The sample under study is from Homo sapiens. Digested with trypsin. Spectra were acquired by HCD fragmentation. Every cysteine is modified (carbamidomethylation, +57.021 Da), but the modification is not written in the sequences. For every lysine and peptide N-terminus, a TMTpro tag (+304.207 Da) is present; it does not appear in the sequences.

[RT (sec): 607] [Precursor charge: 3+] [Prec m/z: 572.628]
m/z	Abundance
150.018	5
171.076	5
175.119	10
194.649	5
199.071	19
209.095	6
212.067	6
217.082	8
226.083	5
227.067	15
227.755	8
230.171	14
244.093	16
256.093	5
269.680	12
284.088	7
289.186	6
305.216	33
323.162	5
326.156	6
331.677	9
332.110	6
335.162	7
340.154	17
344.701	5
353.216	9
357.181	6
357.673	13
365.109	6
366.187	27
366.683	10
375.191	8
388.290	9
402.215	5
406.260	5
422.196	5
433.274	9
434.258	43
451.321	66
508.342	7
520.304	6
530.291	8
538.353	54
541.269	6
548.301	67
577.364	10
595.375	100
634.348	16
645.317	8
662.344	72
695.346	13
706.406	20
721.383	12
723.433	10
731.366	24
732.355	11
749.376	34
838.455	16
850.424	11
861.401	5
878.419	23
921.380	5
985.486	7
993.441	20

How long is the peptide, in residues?
Length: 10 residues.

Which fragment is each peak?
internal SE-H2O 199.071 | internal SE 217.082 | internal DQ 244.093 | y2^2+ 269.680 | y3-H2O^2+ 289.186 | tag ion 305.216 | internal SED 332.110 | y4-H2O^2+ 353.216 | a1 406.260 | b1 434.258 | y1 451.321 | a2 520.304 | b2-H2O 530.291 | y2 538.353 | b2 548.301 | y3-H2O 577.364 | y3 595.375 | a3 634.348 | b3-NH3 645.317 | b3 662.344 | y4-NH3 706.406 | a4 721.383 | y4 723.433 | b4-H2O 731.366 | b4-NH3 732.355 | b4 749.376 | y5 838.455 | a5 850.424 | b5-NH3 861.401 | b5 878.419 | b6 993.441

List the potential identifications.
ENNSEDQGSK 0.99